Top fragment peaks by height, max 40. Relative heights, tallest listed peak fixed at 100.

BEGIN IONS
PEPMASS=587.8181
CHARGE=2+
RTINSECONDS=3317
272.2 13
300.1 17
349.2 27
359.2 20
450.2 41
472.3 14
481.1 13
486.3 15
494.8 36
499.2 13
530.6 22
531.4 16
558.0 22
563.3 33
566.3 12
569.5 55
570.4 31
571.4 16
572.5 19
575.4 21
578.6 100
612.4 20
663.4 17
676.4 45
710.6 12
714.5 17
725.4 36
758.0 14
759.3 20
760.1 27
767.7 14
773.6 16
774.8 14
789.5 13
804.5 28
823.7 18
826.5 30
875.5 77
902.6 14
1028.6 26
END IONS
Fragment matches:
m/z 349.2: y3
m/z 450.2: y4
m/z 563.3: y5
m/z 676.4: y6
m/z 804.5: y7
m/z 875.5: y8
m/z 494.8: y9++
m/z 300.1: b3
m/z 499.2: b5
m/z 612.4: b6
m/z 725.4: b7
m/z 826.5: b8
m/z 1028.6: b10
m/z 272.2: a3
m/z 578.6: parent-H2O++
Proposed sequence: DAIAQILTN[Deamidated]SK
Certainty: 0.95
PTMs: deamidation on N9
Molecular formula: C50H87N13O19
Mass error: -2.1 ppm
Matched intensity: 53%
Cleavages seen: 8 of 10
Observed mass: 1173.622 Da

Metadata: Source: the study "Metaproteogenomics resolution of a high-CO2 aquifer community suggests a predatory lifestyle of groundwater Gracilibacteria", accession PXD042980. The sample: organism: groundwater microbial community; material: filtered groundwater biomass; setting: high-CO2 cold-water geyser groundwater; extract: SDS protein extract, in-gel tryptic digest. The proteins underwent trypsin digestion. Measured on LTQ Orbitrap Elite (CID). Fragment tolerance: 0.5 m/z.